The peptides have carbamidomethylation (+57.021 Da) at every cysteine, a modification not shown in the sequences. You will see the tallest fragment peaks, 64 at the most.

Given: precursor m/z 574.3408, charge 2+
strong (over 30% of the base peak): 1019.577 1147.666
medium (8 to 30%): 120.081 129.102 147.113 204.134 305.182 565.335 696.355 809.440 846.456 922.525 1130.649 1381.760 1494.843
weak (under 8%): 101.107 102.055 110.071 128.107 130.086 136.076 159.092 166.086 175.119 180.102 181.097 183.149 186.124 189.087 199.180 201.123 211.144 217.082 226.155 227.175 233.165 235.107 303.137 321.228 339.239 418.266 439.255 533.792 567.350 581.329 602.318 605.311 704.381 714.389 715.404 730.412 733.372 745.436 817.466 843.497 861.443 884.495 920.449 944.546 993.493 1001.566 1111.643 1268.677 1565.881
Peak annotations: 101.107 (a(1)) | 129.102 (y(1)-H2O) | 130.086 (y(1)-NH3) | 136.076 (imm(Y)) | 147.113 (y(1)) | 186.124 (y(2)-H2O) | 204.134 (y(2)) | 226.155 (b(2)) | 305.182 (y(3)) | 321.228 (b(3)-H2O) | 339.239 (b(3)) | 418.266 (y(4)) | 439.255 (int. PLLD) | 565.335 (prec-H2O++) | 567.350 (b(5)) | 581.329 (y(5)) | 602.318 (int. PLLDY) | 696.355 (y(6)) | 715.404 (int. PLLDYL) | 730.412 (b(6)) | 809.440 (y(7)) | 843.497 (b(7)) | 922.525 (y(8)) | 944.546 (b(8)) | 1001.566 (b(9)) | 1019.577 (y(9)) | 1147.666 (prec)
Top hit: KPLLDYLTGK - firm, 99%
Modifications: none
Formula: C54H90N12O15
Calculated monoisotopic mass: 1146.6649 Da
Intensity explained: 66%
Bond coverage: 9 of 9
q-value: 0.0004
Neutral mass: 1146.667 Da
Order not fixed by the main ion series: none

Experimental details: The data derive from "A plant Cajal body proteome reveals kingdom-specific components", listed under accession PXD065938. The sample was taken from Nicotiana benthamiana. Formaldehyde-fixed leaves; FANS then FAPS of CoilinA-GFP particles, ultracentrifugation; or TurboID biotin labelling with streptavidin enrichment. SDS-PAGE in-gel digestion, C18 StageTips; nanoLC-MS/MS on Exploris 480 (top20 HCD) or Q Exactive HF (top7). Recorded for this sample: material: leaf nuclear fractions and isolated Cajal bodies; extract: fluorescence-activated sorted nuclei and particles, crosslink reversed; method: label-free, Orbitrap Exploris 480, top20 HCD; pooled peak list. The proteins had been digested by trypsin. Note that fragments of known charge are reported as if singly charged.